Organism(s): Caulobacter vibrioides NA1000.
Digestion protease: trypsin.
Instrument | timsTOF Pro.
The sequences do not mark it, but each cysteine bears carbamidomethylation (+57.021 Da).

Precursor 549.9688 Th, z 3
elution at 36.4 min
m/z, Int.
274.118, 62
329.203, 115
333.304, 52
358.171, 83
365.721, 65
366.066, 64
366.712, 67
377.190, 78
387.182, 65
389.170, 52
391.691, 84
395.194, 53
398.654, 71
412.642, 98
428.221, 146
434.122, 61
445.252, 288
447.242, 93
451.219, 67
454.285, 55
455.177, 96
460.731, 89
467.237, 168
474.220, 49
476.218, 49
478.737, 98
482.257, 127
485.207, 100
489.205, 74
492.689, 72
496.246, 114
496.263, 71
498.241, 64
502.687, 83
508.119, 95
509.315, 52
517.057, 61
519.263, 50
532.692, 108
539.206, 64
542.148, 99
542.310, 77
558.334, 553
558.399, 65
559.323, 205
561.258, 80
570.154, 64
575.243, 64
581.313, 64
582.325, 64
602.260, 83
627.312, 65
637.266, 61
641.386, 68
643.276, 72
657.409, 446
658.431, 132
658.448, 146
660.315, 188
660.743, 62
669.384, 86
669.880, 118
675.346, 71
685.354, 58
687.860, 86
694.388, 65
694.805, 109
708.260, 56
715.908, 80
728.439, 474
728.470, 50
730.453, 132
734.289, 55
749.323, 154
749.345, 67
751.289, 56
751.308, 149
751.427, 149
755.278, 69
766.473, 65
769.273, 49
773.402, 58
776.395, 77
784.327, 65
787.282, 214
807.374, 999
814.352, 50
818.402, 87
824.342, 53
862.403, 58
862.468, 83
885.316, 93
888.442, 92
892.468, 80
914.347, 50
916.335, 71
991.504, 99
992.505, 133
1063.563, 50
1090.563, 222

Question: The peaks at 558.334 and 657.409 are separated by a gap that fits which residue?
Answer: The gap is 99.075, which matches valine (V), residue mass 99.068.

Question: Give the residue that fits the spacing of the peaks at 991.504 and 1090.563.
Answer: Between the peaks lies a gap of 99.059, matching valine (V), for which the residue mass is 99.068.

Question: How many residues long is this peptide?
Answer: 14 residues.

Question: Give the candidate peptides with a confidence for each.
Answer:
1. FYRPQDIAVLNGVR, probability 99%

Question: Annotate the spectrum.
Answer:
ion	m/z
b6	807.37
y5	558.33
y7	728.44
y6	657.41
y4	445.25
b9	1090.56
b3	467.24
y4-NH3	428.22
y12 2+ isotope	669.88
y6 2+	329.20
b8 2+	496.25
b8	991.50
b7 2+	460.73
y12 2+	669.38
b12 2+	687.86
y11-H2O 2+	582.33
b6-H2O 2+	395.19